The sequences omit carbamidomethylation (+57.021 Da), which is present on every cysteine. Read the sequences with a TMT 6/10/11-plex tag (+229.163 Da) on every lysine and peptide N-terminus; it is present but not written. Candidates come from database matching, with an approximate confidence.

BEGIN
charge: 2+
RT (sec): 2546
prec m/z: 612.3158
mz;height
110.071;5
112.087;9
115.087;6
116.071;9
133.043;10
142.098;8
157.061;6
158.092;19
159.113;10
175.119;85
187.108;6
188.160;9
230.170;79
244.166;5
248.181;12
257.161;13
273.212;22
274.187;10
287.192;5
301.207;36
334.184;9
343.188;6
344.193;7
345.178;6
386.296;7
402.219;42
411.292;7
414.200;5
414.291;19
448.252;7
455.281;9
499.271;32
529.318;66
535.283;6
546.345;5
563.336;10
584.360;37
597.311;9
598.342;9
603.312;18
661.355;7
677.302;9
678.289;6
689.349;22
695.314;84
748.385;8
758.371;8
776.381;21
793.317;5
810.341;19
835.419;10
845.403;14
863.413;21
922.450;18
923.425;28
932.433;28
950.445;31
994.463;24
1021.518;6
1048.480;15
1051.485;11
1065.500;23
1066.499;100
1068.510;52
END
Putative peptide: ALDCSSSVR
Conf.: very high, 99%
Lower-ranked matches: none in contention
Mods: only the fixed ones | Calculated monoisotopic mass: 1222.6179 Da | Matched intensity: 61% | Measured neutral mass: 1222.617 Da | Residues the ladder does not order: none
Peak identities: y1 175.119 | y2 274.187 | y4 448.252 | y5 535.283 | y6 695.314 | y7 810.341 | y8 923.425 | b1 301.207 | b2 414.291 | b3 529.318 | b4 689.349 | b5 776.381 | b6 863.413 | b7 950.445 | y1-NH3 158.092 | y2-NH3 257.161 | y3-NH3 344.193 | y6-H2O 677.302 | y6-NH3 678.289 | y7-NH3 793.317 | b5-H2O 758.371 | b6-H2O 845.403 | b7-H2O 932.433 | a1 273.212 | a2 386.296 | a4 661.355 | a5 748.385 | a6 835.419 | a7 922.450 | p-H2O++ 603.312 | int(SV-CO) 159.113 | int(SV) 187.108 | R-NH3 immonium 112.087 | C(cam) immonium 133.043 | cleaved tag 230.170

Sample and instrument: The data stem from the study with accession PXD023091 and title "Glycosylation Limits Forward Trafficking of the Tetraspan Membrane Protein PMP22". Origin (species): Homo sapiens. The study asks how N-glycosylation and ER quality control factors limit plasma membrane trafficking of PMP22 and its Charcot-Marie-Tooth disease variants. Myc-tagged wild type, glycosylation-deficient N41Q and unstable L16P PMP22 were expressed in HEK293 cells and co-immunoprecipitated with anti-myc beads; interacting proteins were quantified by TMT 6-plex against mock (untagged) controls. Sample conditions: strain: HEK293; material: cell lysate; treatment: anti-myc co-immunoprecipitation (PMP22 bait); extract: anti-myc immunoprecipitate; method: TMT 6-plex, MudPIT LC-MS/MS. Proteins were digested with trypsin. The experiment used HCD for fragmentation.